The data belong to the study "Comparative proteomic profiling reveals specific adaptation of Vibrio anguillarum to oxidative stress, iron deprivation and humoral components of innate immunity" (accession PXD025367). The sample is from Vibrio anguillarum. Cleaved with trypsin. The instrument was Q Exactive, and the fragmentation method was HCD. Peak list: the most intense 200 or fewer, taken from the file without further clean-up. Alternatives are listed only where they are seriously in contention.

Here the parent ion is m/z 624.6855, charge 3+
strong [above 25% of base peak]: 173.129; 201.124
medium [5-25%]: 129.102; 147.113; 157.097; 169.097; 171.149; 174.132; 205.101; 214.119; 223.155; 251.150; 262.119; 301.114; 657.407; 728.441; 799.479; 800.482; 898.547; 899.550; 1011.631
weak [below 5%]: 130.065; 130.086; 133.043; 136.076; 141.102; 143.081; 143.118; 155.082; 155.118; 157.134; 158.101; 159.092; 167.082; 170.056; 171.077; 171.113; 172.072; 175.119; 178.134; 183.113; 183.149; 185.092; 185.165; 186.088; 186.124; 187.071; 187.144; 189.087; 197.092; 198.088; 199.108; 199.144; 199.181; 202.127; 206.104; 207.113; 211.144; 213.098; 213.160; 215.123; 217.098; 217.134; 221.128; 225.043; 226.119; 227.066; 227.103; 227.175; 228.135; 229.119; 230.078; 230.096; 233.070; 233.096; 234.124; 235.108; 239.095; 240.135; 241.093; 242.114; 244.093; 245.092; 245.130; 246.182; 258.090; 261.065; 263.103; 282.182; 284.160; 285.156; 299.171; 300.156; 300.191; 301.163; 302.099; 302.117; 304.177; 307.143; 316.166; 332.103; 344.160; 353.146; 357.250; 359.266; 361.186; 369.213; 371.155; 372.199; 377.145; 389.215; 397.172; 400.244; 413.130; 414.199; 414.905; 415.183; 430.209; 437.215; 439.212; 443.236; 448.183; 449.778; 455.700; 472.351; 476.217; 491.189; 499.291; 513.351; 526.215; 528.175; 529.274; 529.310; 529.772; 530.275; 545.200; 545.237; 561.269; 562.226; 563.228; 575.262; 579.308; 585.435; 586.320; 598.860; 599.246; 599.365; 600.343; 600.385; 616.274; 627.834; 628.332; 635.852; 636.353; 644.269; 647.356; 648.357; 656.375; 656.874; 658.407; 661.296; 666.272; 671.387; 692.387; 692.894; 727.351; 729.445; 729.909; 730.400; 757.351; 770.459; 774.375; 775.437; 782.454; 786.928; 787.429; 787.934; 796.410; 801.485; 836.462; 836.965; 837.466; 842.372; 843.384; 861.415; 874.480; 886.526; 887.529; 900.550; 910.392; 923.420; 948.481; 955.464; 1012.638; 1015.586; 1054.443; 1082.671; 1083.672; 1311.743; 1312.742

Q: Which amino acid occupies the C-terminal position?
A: Lysine, written K.

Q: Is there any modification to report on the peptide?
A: No modifications to list.

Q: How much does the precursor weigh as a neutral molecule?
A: The neutral mass is 1871.035 Da, from (m/z − 1.00728) × 3.

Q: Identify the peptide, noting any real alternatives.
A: TVVNFDNAIVAAGSRPIK
Estimated confidence: 0.99

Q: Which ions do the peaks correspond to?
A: 129.10 = y1-H2O; 130.09 = y1-NH3; 143.08 = int(AA); 143.12 = int(VA-CO); 147.11 = y1; 171.11 = int(VA); 171.15 = int(VV-CO); 173.13 = a2; 174.13 = a2 13C; 183.11 = b2-H2O; 183.15 = int(PI-CO); 185.17 = int(IV-CO); 186.09 = int(NA); 186.12 = int(VN-CO); 199.14 = int(VV); 201.12 = b2; 202.13 = b2 13C; 211.14 = int(PI); 213.16 = int(IV); 214.12 = int(VN); 215.12 = int(VN) 13C; 230.08 = int(DN); 234.12 = int(NF-CO); 235.11 = int(FD-CO); 262.12 = int(NF); 263.10 = int(FD); 282.18 = b3-H2O; 299.17 = int(NAI); 300.19 = b3; 301.11 = int(DNA); 301.16 = int(GSR); 302.12 = int(DNA) 13C; 357.25 = y3; 361.19 = int(VNF); 372.20 = int(AGSR); 377.15 = int(NFD); 400.24 = y8²⁺; 414.20 = int(DNAI); 448.18 = int(FDNA); 449.78 = y9²⁺; 476.22 = int(VNFD); 491.19 = int(NFDN); 513.35 = y4; 598.86 = y12²⁺; 599.37 = y12²⁺ 13C; 600.39 = y5; 656.38 = y13²⁺; 656.87 = y13²⁺ 13C; 657.41 = y6; 658.41 = y6 13C; 728.44 = y7; 729.45 = y7 13C; 729.91 = y14²⁺; 782.45 = y8-NH3; 786.93 = y15²⁺; 787.43 = y15²⁺ 13C; 787.93 = y15²⁺ 13C2; 799.48 = y8; 800.48 = y8 13C; 801.49 = y8 13C2; 836.46 = y16²⁺; 836.97 = y16²⁺ 13C; 837.47 = y16²⁺ 13C2; 861.42 = b8; 898.55 = y9; 899.55 = y9 13C; 900.55 = y9 13C2; 1011.63 = y10; 1012.64 = y10 13C; 1082.67 = y11; 1083.67 = y11 13C; 1311.74 = y13; 1312.74 = y13 13C

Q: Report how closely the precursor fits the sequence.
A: The expected m/z is 624.6828, making the error +4.4 ppm.

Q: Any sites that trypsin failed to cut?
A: No.

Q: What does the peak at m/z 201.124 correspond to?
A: m/z 201.124 is identified as b2, representing the first 2 residues (TV), charge 1+.